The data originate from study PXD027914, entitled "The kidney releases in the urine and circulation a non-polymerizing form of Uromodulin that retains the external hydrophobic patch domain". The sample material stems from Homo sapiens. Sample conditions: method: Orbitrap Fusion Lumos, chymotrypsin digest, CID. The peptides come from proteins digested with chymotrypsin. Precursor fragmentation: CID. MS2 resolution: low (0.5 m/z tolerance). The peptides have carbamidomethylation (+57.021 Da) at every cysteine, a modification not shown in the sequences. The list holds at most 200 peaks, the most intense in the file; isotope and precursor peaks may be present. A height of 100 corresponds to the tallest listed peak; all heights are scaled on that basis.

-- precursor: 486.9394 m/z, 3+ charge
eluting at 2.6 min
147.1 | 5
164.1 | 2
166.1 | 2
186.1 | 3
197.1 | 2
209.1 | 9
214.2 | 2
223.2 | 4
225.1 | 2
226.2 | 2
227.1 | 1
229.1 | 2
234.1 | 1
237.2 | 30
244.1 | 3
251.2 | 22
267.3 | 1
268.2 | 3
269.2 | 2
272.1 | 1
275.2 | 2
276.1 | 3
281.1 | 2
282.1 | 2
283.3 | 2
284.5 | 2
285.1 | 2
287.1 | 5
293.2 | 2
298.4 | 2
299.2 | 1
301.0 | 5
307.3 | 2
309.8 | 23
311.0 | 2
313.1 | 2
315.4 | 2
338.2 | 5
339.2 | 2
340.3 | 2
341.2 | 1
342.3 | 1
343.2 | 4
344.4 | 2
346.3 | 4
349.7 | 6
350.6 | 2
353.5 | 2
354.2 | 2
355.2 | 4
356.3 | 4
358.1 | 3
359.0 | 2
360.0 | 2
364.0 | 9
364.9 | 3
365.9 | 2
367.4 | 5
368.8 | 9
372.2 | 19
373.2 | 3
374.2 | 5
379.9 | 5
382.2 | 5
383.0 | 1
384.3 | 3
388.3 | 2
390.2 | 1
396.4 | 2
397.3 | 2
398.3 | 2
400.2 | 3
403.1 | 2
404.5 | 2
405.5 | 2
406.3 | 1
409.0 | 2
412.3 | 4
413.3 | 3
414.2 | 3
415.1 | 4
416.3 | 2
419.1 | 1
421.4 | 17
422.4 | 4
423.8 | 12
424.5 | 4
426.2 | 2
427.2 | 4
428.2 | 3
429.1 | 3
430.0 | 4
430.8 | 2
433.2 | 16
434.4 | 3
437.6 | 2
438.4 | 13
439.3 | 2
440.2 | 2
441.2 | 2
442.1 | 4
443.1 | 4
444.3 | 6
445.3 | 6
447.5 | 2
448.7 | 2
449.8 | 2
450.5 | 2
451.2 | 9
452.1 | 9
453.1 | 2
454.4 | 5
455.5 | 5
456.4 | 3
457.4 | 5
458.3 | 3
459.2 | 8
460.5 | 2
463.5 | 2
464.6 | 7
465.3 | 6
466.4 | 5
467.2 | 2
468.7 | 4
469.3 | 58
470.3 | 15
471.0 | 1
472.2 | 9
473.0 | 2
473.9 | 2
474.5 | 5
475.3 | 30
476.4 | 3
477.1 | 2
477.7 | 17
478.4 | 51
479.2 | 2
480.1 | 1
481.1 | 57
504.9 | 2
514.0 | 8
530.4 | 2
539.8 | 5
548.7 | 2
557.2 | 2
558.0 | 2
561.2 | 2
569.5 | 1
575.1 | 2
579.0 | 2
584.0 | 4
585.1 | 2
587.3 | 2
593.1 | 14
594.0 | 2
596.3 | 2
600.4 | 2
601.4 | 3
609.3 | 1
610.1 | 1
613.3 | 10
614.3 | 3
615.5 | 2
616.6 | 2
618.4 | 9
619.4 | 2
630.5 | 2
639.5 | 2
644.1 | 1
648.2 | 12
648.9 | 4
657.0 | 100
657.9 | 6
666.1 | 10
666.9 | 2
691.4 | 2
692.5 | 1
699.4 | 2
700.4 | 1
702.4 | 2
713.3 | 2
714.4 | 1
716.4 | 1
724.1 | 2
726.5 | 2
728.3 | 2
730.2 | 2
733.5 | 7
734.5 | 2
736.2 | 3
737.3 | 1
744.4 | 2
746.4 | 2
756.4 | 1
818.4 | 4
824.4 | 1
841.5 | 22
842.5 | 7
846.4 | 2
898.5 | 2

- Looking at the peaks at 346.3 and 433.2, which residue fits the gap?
  Between the peaks lies a gap of 86.9, matching serine (S), for which the residue mass is 87.0.

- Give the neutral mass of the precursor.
  1457.796 Da, i.e. (m/z − 1.00728) × 3.

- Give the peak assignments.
    147.1 y1 +Q
  346.3 y3 +AK
  433.2 y4 +S
  561.2 y5 +K
  618.4 y6 +G
  309.8 y6(2+)
  733.5 y7 +D
  846.4 y8 +L
  423.8 y8(2+)
  666.1 y12(2+)
  285.1 b2 +KR
  613.3 b5 +QAE
  726.5 b6 +L
  364.0 b6(2+)
  841.5 b7 +D
  421.4 b7(2+)
  372.2 b10(3+) +GKS
  593.1 b11(2+) +A
  657.0 b12(2+) +K
  438.4 b12(3+) or y12-H2O(3+)
  481.1 precursor-H2O(3+)
  434.4 y4 M+1
  614.3 b5 M+1
  619.4 y6 M+1
  734.5 y7 M+1
  842.5 b7 M+1

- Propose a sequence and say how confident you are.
  KRQAELDGKSAKQ
Confidence: 99%

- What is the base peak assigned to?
  The peak at m/z 657.0 is assigned to b12(2+), which represents the first 12 residues (KRQAELDGKSAK), charge 2+.

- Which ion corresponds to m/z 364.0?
  The ion observed at m/z 364.0 is b6(2+). It represents the first 6 residues (KRQAEL), charge 2+.